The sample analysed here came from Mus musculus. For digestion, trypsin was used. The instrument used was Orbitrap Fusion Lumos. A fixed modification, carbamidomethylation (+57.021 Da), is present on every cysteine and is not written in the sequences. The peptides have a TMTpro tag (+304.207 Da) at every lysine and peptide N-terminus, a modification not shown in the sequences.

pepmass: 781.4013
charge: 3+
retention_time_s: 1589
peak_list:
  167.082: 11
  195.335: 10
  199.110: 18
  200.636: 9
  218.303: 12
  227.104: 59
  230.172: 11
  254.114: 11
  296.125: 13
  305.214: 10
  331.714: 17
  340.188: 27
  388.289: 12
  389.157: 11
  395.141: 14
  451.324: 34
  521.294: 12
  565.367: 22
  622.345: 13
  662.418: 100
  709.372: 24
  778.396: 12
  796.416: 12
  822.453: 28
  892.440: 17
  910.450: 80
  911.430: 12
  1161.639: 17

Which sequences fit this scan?
SETSSNPSSPEICPNK (prob. 99%)

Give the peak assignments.
662.42 y3, 910.45 b6, 227.10 int(PE), 451.32 y1, 822.45 y4, 340.19 int(PEI), 709.37 b4, 565.37 y2, 199.11 int(PE-CO), 892.44 b6-H2O, 331.71 y3 2+, 1161.64 y7, 622.35 b3, 521.29 b2, 796.42 b5, 778.40 b5-H2O